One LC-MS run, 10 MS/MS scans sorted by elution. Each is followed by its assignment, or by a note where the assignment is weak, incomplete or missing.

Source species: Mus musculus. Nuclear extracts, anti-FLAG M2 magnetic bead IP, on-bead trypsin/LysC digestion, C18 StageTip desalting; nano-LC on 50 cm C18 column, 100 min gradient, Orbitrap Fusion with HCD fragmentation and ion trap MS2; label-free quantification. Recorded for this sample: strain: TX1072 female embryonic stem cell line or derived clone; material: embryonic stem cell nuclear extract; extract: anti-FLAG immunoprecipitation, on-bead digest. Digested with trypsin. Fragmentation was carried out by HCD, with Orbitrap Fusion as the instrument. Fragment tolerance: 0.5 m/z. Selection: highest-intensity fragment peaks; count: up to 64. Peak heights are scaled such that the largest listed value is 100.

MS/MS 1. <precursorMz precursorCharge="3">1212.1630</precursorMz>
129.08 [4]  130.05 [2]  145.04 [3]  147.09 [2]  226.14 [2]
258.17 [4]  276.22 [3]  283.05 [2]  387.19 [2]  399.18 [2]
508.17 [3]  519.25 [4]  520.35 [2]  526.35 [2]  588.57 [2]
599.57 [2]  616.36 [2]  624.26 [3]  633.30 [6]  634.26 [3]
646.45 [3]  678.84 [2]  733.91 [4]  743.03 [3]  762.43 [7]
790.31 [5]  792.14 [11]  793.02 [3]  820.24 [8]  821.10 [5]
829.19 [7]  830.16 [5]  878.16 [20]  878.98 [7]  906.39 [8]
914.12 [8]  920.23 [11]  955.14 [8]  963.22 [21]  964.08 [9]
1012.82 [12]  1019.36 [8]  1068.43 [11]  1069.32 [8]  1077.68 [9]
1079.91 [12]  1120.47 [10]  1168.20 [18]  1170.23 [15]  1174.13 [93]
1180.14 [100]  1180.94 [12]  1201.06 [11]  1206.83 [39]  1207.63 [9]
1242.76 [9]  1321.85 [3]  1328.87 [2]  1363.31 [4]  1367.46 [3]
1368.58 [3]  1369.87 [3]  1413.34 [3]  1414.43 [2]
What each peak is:
m/z 129.08: y1-H2O
m/z 145.04: b2
m/z 147.09: y1
m/z 258.17: y2-H2O
m/z 276.22: y2
m/z 387.19: y3-H2O
m/z 399.18: b4
m/z 519.25: y4
m/z 520.35: y4 13C
m/z 526.35: b6-H3PO4
m/z 624.26: b6
m/z 633.30: y5
m/z 634.26: y5 13C
m/z 646.45: b11^2
m/z 678.84: b12-H3PO4^2
m/z 743.03: b13-H3PO4^2
m/z 792.14: b13^2 or b7-H2O
m/z 820.24: b14^2
m/z 829.19: b15-H3PO4^2
m/z 878.16: b15^2
m/z 906.39: b16^2
m/z 914.12: b17-H3PO4^2
m/z 963.22: b17^2
m/z 1012.82: b18^2
m/z 1068.43: b19-NH3^2 or b19-H2O^2
m/z 1079.91: y27^3
m/z 1120.47: b29^3
m/z 1367.46: y11
m/z 1368.58: y11 13C
m/z 1413.34: y24^2
Best hit: SGSS[+79.9663]PKWTHDKYQGDGIVEDDEETMENNEEK, probability 75%; or SGS[+79.9663]SPKWTHDKYQGDGIVEDDEETMENNEEK, probability 20%
Localization is not certain.
Species: Mus musculus | Observed mass: 3633.467 Da

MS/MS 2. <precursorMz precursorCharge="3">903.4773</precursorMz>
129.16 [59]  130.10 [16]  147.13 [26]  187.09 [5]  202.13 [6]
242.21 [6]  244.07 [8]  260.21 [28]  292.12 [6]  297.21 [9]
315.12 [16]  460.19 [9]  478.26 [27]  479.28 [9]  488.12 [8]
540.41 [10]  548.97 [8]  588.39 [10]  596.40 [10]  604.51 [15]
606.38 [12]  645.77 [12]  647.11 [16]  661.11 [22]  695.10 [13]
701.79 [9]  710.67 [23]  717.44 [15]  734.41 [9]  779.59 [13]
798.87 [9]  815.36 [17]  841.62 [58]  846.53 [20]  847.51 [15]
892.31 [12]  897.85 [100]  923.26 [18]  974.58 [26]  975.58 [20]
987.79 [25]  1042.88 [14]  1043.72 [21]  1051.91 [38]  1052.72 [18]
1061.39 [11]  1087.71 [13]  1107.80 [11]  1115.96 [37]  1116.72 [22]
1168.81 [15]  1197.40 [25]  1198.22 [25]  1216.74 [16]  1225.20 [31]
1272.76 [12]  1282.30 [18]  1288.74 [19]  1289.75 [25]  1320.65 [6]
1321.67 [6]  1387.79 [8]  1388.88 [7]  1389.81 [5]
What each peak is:
m/z 129.16: y1-H2O
m/z 147.13: y1
m/z 242.21: y2-H2O
m/z 260.21: y2
m/z 292.12: b2
m/z 596.40: y10^2
m/z 701.79: b13-H2O^2
m/z 897.85: p-H2O^3
m/z 1087.71: y9-NH3
m/z 1225.20: b22^2
m/z 1272.76: b23-H2O^2
m/z 1288.74: y11
Best hit: QYSMEAAPAAPFRPSQGFLSRRLK, probability 25%; or another sequence or form, probability 75%
Observed mass: 2707.410 Da

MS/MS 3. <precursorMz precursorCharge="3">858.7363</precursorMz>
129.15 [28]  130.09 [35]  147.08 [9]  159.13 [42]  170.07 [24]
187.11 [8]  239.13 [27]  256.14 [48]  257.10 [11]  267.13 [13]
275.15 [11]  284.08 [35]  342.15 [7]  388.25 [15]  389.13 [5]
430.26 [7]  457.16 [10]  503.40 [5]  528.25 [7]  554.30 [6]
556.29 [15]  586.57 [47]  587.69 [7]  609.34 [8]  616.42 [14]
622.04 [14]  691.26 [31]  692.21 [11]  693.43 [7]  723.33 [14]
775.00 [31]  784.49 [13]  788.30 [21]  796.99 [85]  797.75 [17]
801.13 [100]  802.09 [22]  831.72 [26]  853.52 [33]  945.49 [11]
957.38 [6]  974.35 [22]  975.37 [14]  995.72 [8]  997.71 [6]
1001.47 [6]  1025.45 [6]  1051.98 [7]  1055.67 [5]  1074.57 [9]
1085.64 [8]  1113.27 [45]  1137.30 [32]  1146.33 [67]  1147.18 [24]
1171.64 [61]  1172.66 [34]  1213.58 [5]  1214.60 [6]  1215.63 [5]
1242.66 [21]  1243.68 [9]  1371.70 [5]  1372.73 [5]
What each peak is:
m/z 129.15: y1-H2O
m/z 130.09: y1-NH3
m/z 147.08: y1
m/z 159.13: immonium W
m/z 256.14: a2
m/z 275.15: y2
m/z 284.08: b2
m/z 388.25: y3
m/z 389.13: y3 13C
m/z 503.40: y4
m/z 586.57: y10^2
m/z 616.42: y5
m/z 622.04: y11^2
m/z 796.99: y21^3
m/z 801.13: y14^2
m/z 945.49: y8
m/z 974.35: b8
m/z 975.37: b8 13C
m/z 1074.57: y9
m/z 1146.33: y20^2
m/z 1171.64: y10
m/z 1172.66: y10 13C
m/z 1214.60: b21^2
m/z 1242.66: y11
m/z 1243.68: y11 13C
m/z 1371.70: y12
m/z 1372.73: y12 13C
Best hit: WPPEDDVC[+31.9898]KTEAPEDVDLDLKK, probability 85%; or another sequence or form, probability 15%
Mods: dioxidation on C8 | Bonds covered: 13 of 21 | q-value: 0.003 | Species: Mus musculus | Observed mass: 2573.187 Da

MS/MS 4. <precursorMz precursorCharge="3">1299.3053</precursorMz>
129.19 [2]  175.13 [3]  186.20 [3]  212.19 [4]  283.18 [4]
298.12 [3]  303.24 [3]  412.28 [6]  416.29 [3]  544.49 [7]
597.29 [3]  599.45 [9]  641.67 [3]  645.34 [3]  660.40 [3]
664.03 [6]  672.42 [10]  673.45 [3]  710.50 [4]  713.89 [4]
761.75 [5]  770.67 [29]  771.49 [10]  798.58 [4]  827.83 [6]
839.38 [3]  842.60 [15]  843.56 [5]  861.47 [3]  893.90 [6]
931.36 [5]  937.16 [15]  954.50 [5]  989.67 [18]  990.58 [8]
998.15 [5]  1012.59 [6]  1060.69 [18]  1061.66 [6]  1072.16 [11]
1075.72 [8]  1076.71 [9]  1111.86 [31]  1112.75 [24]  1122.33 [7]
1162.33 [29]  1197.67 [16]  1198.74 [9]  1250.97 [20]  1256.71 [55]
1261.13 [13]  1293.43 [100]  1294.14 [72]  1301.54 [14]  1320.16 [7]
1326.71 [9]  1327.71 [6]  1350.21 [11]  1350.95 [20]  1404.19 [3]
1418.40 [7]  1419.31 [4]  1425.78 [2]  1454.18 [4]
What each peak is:
m/z 129.19: y1-H2O
m/z 212.19: b3
m/z 283.18: b4
m/z 303.24: y2
m/z 412.28: b5
m/z 416.29: y3
m/z 544.49: y4
m/z 597.29: b7
m/z 599.45: y10^2
m/z 664.03: y11^2
m/z 672.42: y5
m/z 673.45: y5 13C
m/z 710.50: b8
m/z 770.67: y13^2
m/z 771.49: y6
m/z 842.60: y7
m/z 843.56: y7 13C
m/z 937.16: y16^2
m/z 989.67: y8
m/z 990.58: y8 13C
m/z 1060.69: y9
m/z 1061.66: y9 13C
m/z 1072.16: y19^2
m/z 1162.33: y31^3
m/z 1197.67: y10
m/z 1198.74: y10 13C
m/z 1261.13: y34^3
m/z 1326.71: y11
m/z 1327.71: y11 13C
m/z 1350.21: y24^2
m/z 1418.40: b27^2
m/z 1425.78: y12
Best hit: GGPAEGQLQENDRVAMVNGVSMDNVEHAFAVQQLRK isolated at M+1, probability 60%; or GGPAEGQLQENDRVAMVN[+0.9840]GVSMDNVEHAFAVQQLRK, probability 10%; or GGPAEGQLQ[+0.9840]ENDRVAMVNGVSMDNVEHAFAVQQLRK, probability 10%; or another sequence or form, probability 20%
Observed mass: 3894.894 Da (M+1 peak)

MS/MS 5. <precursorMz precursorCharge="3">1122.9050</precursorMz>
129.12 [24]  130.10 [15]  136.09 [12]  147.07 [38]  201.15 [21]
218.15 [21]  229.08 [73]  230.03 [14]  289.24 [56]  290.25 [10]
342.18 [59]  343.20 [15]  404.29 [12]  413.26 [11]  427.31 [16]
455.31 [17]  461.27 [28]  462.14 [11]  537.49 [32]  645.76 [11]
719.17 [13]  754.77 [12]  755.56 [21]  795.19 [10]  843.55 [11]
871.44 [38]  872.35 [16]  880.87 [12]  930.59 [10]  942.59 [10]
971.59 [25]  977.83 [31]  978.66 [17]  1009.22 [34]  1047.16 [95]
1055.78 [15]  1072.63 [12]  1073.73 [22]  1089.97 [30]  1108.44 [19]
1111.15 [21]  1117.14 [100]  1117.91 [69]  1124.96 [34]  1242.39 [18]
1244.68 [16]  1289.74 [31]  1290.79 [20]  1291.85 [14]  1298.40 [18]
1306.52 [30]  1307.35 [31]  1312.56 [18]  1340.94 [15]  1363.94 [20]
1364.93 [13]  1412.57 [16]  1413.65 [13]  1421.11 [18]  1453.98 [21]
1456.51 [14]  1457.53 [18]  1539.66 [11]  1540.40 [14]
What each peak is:
m/z 129.12: y1-H2O
m/z 136.09: immonium Y
m/z 147.07: y1
m/z 201.15: a2 or y2-NH3
m/z 218.15: y2
m/z 229.08: b2
m/z 289.24: y3
m/z 342.18: b3
m/z 404.29: y4
m/z 427.31: a4
m/z 455.31: b4
m/z 461.27: y5
m/z 462.14: y5 13C
m/z 537.49: y10^2
m/z 719.17: y13^2
m/z 754.77: y14^2
m/z 755.56: b7
m/z 795.19: y15-H2O^2
m/z 843.55: y8
m/z 871.44: y24^3
m/z 880.87: b16^2
m/z 930.59: b17^2
m/z 971.59: y27^3
m/z 977.83: y18^2
m/z 1009.22: y28^3
m/z 1047.16: y29^3
m/z 1073.73: y10
m/z 1089.97: b20^2 or y30^3
m/z 1117.14: p-H2O^3
m/z 1289.74: y12
m/z 1290.79: y12 13C
m/z 1306.52: y24^2
m/z 1312.56: b12
m/z 1340.94: b24^2
m/z 1421.11: y26^2
m/z 1453.98: b26^2
m/z 1539.66: b28^2
Best hit: VEIIANDQGN[+0.9840]RTTPSYVAFTDTERLIGDAAK, probability 40%; or VEIIANDQ[+0.9840]GNRTTPSYVAFTDTERLIGDAAK, probability 35%; or VEIIANDQGNRTTPSYVAFTDTERLIGDAAK isolated at M+1, probability 5%; or VEIIAN[+0.9840]DQGNRTTPSYVAFTDTERLIGDAAK, probability 5%; or another sequence or form, probability 15%
Observed mass: 3365.693 Da

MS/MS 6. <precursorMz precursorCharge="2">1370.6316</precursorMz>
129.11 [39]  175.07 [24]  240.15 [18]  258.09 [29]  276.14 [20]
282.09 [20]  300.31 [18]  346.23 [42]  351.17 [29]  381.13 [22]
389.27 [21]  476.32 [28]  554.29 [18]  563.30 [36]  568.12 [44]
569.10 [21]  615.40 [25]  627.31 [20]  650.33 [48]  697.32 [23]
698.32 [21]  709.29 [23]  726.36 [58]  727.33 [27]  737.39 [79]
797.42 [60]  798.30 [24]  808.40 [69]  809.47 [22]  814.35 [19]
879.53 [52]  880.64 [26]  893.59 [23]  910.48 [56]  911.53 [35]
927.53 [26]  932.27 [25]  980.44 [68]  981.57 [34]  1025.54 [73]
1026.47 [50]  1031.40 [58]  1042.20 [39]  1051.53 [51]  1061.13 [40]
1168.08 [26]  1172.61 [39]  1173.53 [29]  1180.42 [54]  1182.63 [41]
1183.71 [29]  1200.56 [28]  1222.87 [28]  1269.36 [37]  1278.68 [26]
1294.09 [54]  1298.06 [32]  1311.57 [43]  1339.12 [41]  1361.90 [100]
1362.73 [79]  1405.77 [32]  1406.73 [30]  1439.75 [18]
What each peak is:
m/z 129.11: y1-H2O
m/z 240.15: b2-H2O
m/z 258.09: b2
m/z 276.14: y2
m/z 389.27: y3
m/z 476.32: y4
m/z 563.30: y5
m/z 650.33: y6
m/z 737.39: y7
m/z 808.40: y8
m/z 809.47: y8 13C
m/z 879.53: y9
m/z 880.64: y9 13C
m/z 980.44: y10
m/z 981.57: y10 13C
m/z 1025.54: b9
m/z 1026.47: b9 13C
m/z 1051.53: y11
m/z 1172.61: b10
m/z 1173.53: b10 13C
m/z 1182.63: y12
m/z 1183.71: y12 13C
m/z 1311.57: y13
m/z 1361.90: p-H2O^2
m/z 1439.75: y14
Best hit: EKLC[+47.9847]YVALGFEQEMATAASSSSLEK, probability 65%; or another sequence or form, probability 35%
Observed mass: 2739.249 Da

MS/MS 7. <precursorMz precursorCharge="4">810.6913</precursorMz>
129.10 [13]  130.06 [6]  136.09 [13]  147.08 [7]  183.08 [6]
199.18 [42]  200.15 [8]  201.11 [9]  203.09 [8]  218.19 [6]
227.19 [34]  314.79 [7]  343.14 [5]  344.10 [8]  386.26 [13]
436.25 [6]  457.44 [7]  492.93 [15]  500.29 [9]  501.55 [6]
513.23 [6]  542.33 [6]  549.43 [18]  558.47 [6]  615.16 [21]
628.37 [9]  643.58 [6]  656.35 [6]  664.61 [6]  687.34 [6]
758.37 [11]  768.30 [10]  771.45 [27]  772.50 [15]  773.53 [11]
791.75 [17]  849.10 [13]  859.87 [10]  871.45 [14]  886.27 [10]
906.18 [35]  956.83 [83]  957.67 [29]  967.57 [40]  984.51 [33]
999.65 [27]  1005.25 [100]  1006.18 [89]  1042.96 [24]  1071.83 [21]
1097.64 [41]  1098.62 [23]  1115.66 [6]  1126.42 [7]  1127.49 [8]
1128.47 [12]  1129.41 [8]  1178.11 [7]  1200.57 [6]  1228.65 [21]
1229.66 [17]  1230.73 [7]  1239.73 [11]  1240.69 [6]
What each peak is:
m/z 129.10: y1-H2O
m/z 147.08: y1
m/z 199.18: a2
m/z 201.11: y2-NH3
m/z 218.19: y2
m/z 227.19: b2
m/z 386.26: y4
m/z 457.44: b9^2
m/z 492.93: b10^2
m/z 500.29: y5
m/z 549.43: b11^2
m/z 615.16: b12^2 or y6
m/z 664.61: b13^2
m/z 771.45: y8
m/z 772.50: y8 13C
m/z 791.75: y16^2
m/z 849.10: y17^2 or b17-H2O^2
m/z 906.18: y18^2
m/z 956.83: y19^2
m/z 967.57: b10-NH3 or y29^3
m/z 984.51: b10
m/z 1005.25: y30^3
m/z 1042.96: y31^3
m/z 1071.83: y21^2
m/z 1097.64: b11
m/z 1098.62: b11 13C
m/z 1128.47: y22^2
m/z 1178.11: b23^2
m/z 1228.65: b12
m/z 1229.66: b12 13C
m/z 1239.73: y12
m/z 1240.69: y12 13C
Best hit: ILLSSGRDAALMVTNDGATILKNIGVDNPAAK isolated at M+1, probability 40%; or ILLSSGRDAALMVTNDGATILKN[+0.9840]IGVDNPAAK, probability 25%; or ILLSSGRDAALMVTN[+0.9840]DGATILKNIGVDNPAAK, probability 10%; or ILLSSGRDAALMVTNDGATILKNIGVDN[+0.9840]PAAK, probability 5%; or another sequence or form, probability 20%
Species: Mus musculus | Observed mass: 3238.736 Da (M+1 peak)

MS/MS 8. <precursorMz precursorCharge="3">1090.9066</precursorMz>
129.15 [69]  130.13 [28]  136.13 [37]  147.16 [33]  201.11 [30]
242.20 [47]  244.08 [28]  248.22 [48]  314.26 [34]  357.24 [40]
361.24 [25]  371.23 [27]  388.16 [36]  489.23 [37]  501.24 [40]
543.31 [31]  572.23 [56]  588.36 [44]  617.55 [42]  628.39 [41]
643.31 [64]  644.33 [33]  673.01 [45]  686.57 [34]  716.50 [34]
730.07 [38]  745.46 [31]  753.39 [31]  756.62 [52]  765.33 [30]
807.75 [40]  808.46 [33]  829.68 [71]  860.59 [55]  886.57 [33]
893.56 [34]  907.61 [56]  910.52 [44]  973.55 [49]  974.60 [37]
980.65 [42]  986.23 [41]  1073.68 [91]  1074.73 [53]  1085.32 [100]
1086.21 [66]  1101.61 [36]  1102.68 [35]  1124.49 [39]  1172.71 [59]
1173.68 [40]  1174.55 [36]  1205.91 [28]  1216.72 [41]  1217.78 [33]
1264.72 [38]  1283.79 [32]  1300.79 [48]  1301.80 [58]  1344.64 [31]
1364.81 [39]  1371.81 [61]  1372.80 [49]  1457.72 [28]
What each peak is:
m/z 129.15: y1-H2O
m/z 147.16: y1
m/z 242.20: b2
m/z 248.22: y2
m/z 357.24: b3
m/z 361.24: y3
m/z 489.23: y4
m/z 543.31: b5
m/z 588.36: y5
m/z 643.31: y17^3
m/z 673.01: b12^2
m/z 716.50: y6
m/z 745.46: b7
m/z 765.33: b14^2
m/z 807.75: y14^2
m/z 829.68: y7 or b15^2
m/z 860.59: b8
m/z 907.61: y16^2
m/z 910.52: y24^3
m/z 973.55: b9
m/z 974.60: b9 13C
m/z 986.23: b18^2
m/z 1073.68: y9
m/z 1074.73: y9 13C
m/z 1101.61: b10
m/z 1172.71: y10
m/z 1173.68: y10 13C
m/z 1205.91: y21^2
m/z 1216.72: b11
m/z 1217.78: b11 13C
m/z 1300.79: y11
m/z 1344.64: b12
m/z 1364.81: y24^2
m/z 1371.81: y12
m/z 1372.80: y12 13C
m/z 1457.72: b13
Best hit: KLDGETTDLQDQIAELQ[+0.9840]AQVDELKVQLTK, probability 35%; or KLDGETTDLQDQIAELQAQVDELKVQLTK isolated at M+1, probability 25%; or KLDGETTDLQDQIAELQAQ[+0.9840]VDELKVQLTK, probability 10%; or KLDGETTDLQ[+0.9840]DQIAELQAQVDELKVQLTK, probability 10%; or another sequence or form, probability 20%
Species: Mus musculus | Observed mass: 3269.698 Da

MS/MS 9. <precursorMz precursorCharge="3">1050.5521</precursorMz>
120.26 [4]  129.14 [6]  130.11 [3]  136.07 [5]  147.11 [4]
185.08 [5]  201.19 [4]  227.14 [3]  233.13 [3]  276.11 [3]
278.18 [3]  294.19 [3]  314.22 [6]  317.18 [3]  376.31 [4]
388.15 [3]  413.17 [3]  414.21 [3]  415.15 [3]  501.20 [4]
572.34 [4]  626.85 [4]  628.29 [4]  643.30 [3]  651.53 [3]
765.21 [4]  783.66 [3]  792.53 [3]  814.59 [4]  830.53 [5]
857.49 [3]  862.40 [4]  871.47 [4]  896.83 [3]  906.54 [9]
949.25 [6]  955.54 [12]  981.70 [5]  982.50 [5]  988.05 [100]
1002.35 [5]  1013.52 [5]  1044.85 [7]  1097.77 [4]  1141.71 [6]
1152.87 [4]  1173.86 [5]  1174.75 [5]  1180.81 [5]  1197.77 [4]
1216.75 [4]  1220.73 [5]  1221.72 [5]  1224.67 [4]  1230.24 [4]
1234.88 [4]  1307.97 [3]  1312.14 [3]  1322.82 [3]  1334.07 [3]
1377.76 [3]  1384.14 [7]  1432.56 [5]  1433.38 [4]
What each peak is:
m/z 120.26: immonium F
m/z 129.14: y1-H2O
m/z 147.11: y1
m/z 317.18: y3
m/z 830.53: y15^2
m/z 906.54: y8
m/z 955.54: y25^3
m/z 988.05: y26^3
m/z 1221.72: y11
m/z 1224.67: b22^2
m/z 1377.76: b12
Best hit: GMPPPSNWRQPELPEVIAMLGFR[+0.9840]LDAVK, probability 45%; or GMPPPSNWRQPELPEVIAMLGFRLDAVK isolated at M+1, probability 10%; or another sequence or form, probability 45%
Observed mass: 3148.634 Da

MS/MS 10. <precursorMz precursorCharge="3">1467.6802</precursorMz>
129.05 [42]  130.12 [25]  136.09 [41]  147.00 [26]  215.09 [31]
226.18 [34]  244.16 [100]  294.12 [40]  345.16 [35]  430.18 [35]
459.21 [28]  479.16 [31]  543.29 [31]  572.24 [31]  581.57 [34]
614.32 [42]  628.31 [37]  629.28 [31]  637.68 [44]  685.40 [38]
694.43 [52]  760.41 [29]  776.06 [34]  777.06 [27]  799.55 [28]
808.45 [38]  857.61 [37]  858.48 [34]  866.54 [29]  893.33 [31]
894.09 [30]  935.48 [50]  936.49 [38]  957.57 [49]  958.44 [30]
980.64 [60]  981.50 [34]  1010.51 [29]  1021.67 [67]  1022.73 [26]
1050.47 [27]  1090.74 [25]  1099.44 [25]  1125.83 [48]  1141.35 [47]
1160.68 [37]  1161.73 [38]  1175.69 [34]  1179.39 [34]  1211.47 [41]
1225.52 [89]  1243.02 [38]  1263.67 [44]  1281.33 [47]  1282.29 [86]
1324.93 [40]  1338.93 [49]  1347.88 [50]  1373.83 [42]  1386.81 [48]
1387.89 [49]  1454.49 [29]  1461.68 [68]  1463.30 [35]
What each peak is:
m/z 129.05: a1 or y1-H2O
m/z 136.09: immonium Y
m/z 147.00: y1
m/z 226.18: y2-H2O
m/z 244.16: y2
m/z 294.12: b2
m/z 345.16: y3
m/z 459.21: b7-H2O^2
m/z 581.57: b9^2
m/z 694.43: b11^2
m/z 760.41: y7-NH3
m/z 776.06: b12^2
m/z 857.61: b13^2
m/z 935.48: b7
m/z 957.57: b15^2
m/z 1021.67: b16^2
m/z 1099.44: y20^2
m/z 1160.68: b18^2
m/z 1161.73: b9
m/z 1225.52: b19^2
m/z 1386.81: b35^3
m/z 1387.89: b11
m/z 1461.68: p-H2O^3
Best hit: RHPYFYAPELLYYAEQYN[+0.9840]EILTQCCAEADKESCLTPK, probability 60%; or RHPYFYAPELLYYAEQ[+0.9840]YNEILTQCCAEADKESCLTPK, probability 20%; or RHPYFYAPELLYYAEQYNEILTQ[+0.9840]CCAEADKESCLTPK, probability 10%; or RHPYFYAPELLYYAEQYNEILTQCCAEADKESCLTPK isolated at M+1, probability 5%
Species: Mus musculus | Observed mass: 4400.019 Da